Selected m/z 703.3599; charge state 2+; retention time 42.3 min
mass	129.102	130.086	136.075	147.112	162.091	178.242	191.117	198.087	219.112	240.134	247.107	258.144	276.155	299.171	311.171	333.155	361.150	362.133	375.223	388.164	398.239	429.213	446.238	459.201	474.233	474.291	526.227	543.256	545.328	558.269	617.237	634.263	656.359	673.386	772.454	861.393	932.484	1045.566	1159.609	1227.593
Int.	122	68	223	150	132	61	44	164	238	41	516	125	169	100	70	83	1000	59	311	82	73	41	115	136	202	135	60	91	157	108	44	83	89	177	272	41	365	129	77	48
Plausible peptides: {"[+26.0157]-YGNLC[+57.0215]VQAVVEK": "90%"}
Calculated monoisotopic mass: 1404.7071 Da
Mass error: -1.3 ppm
What each peak is:
- y1, 147.112
- y2, 276.155
- y3, 375.223
- y4, 474.291
- y5, 545.328
- y6, 673.386
- y7, 772.454
- y8, 932.484
- y9, 1045.566
- y10, 1159.609
- b2, 247.107
- b3, 361.150
- b4, 474.233
- b5, 634.263
- b7, 861.393
- y1-H2O, 129.102
- y1-NH3, 130.086
- y2-H2O, 258.144
- y6-NH3, 656.359
- b5-NH3, 617.237
- a1, 162.091
- a2, 219.112
- a3, 333.155
- a4, 446.238
- internal VQA, 299.171
- internal NLC[+57.0215], 388.164
- internal VQAV, 398.239
- internal C[+57.0215]VQA, 459.201
- immonium Y, 136.075

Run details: This sample is of Prevotella intermedia ATCC 25611 = DSM 20706 origin. Sample conditions: strain: ATCC 25611; medium: brain-heart infusion and tryptic soy broth with hemin, vitamin K and cysteine; time: 24 h growth. Digestion of the proteins employed trypsin. Note that the instrument was Orbitrap Fusion Lumos.